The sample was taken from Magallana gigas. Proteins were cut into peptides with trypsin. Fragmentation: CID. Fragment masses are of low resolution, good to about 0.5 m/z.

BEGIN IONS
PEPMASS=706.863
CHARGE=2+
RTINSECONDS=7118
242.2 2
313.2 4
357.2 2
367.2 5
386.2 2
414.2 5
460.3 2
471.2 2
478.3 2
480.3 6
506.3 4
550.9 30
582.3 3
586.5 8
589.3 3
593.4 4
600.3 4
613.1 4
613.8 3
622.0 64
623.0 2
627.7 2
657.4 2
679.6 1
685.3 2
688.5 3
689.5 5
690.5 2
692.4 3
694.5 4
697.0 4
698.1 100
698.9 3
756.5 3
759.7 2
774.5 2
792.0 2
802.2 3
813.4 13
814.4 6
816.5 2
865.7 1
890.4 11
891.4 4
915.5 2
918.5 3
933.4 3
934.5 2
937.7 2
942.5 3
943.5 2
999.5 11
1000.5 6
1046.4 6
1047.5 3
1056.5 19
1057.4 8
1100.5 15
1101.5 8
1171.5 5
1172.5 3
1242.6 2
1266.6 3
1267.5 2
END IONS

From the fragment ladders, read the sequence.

The precursor sits at m/z 706.863 with charge 2+, so the neutral mass is 1411.711 Da.

y series (read from the C-terminus; start 19.018, water plus a proton):
y? 367.2: +348.2 = a gap of unknown composition
y? 480.3: +113.1 = L/I
y? 593.4: +113.1 = L/I
y? 756.5: +163.1 = Y
y? 813.4: +56.9 = G
y? 942.5: +129.1 = E
y? 999.5: +57.0 = G
y? 1056.5: +57.0 = G
Last y ion to MH+: 356.2 = a gap of unknown composition

b series from the N-terminal end, starting value H+ (1.007):
b? 414.2: +413.2 = a gap of unknown composition
b? 471.2: +57.0 = G
b? 600.3: +129.1 = E
b? 657.4: +57.1 = G
b? 933.4: +276.0 = a gap that could be E + F, or E + M(+15.99), or L/I + Y
b? 1046.4: +113.0 = L/I
b? 1266.6: +220.2 = a gap that could be G + Y
Beyond the last b ion, up to the whole peptide (MH+, less water): 128.1 = K/Q

Result: [356.2 Da]GGEGYLL[220.2 Da](K/Q), incomplete where a mass is shown. Mass does not tell L from I, so L stands for either.

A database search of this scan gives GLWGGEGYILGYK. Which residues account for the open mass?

356.2 = GLW (calculated 356.185)
220.2 = GY (calculated 220.085)
The whole peptide comes to 1411.714 Da, against 1411.711 measured.

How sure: confident, 99%
Explained peaks: 367.2 = y(3) | 480.3 = y(4) | 593.4 = y(5) | 756.5 = y(6) | 813.4 = y(7) | 942.5 = y(8) | 999.5 = y(9) | 1056.5 = y(10) | 622.0 = y(11)++ | 414.2 = b(4) | 471.2 = b(5) | 600.3 = b(6) | 657.4 = b(7) | 933.4 = b(9) | 1046.4 = b(10) | 1266.6 = b(12) | 582.3 = b(6)-H2O | 915.5 = b(9)-H2O | 698.1 = p-H2O++ | 814.4 = y(7) isotope | 934.5 = b(9) isotope | 943.5 = y(8) isotope | 1000.5 = y(9) isotope | 1047.5 = b(10) isotope | 1057.4 = y(10) isotope | 1267.5 = b(12) isotope